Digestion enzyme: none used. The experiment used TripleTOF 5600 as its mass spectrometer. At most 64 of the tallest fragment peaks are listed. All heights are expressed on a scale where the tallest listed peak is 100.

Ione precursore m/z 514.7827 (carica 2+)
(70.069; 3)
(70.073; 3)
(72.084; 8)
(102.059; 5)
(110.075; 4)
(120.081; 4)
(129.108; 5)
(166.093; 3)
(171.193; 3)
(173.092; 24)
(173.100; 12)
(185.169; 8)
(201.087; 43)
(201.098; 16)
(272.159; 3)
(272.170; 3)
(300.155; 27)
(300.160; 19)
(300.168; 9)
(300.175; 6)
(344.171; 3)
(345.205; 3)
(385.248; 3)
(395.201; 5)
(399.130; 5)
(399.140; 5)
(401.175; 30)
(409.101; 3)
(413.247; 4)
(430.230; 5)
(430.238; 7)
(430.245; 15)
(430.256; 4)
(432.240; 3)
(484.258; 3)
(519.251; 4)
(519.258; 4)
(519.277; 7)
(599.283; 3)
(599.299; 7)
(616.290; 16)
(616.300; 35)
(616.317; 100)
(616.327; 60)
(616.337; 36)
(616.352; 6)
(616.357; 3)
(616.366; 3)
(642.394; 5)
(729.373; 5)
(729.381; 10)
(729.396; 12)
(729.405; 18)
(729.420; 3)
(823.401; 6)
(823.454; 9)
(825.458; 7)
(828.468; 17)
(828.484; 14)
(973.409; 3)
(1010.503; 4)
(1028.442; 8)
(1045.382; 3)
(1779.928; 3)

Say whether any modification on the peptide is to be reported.
No modification to report.

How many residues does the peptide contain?
Length: 9 residues.

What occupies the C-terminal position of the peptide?
Tryptophan, W.

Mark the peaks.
[(432.240, "y3+ +ARW"), (519.258, "y4+ +S"), (616.317, "y5+ +P"), (729.405, "y6+ +L"), (828.468, "y7+ +V"), (201.087, "b2+ +AE"), (300.155, "b3+ +V"), (413.247, "b4+ +L"), (344.171, "y2-NH3+"), (599.299, "y5-NH3+"), (173.092, "a2+"), (272.159, "a3+")]

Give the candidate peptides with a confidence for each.
AEVLPSARW
P(correct): 99%

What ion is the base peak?
The ion y5+ gives the peak at m/z 616.317; it corresponds to the last 5 residues (PSARW), charge 1+.

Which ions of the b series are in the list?
b2, b3 and b4.

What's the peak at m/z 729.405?
m/z 729.405 = y6+; the last 6 residues (LPSARW), charge 1+.

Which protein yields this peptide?
DNA-directed RNA polymerase I subunit RPA49 (POLR1E, Q9GZS1), residues 3 to 11.